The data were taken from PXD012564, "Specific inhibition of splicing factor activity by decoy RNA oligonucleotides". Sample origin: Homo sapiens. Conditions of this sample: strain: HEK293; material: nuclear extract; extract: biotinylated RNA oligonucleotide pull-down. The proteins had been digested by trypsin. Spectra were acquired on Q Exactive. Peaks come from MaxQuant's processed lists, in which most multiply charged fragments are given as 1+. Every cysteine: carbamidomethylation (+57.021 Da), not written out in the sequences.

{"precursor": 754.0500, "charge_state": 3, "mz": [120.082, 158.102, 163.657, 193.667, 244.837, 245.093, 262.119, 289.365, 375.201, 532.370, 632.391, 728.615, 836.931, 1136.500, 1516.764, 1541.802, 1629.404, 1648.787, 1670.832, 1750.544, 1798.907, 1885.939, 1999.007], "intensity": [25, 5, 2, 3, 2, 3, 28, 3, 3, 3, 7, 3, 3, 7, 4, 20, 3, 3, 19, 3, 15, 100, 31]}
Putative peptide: NFLPGSGTEVIELCRPLDSR - 60%
Neutral mass: 2259.128 Da
Annotation:
120.082 imm F
245.093 b2-NH3
262.119 b2
375.201 b3
1885.939 y17
1999.007 b18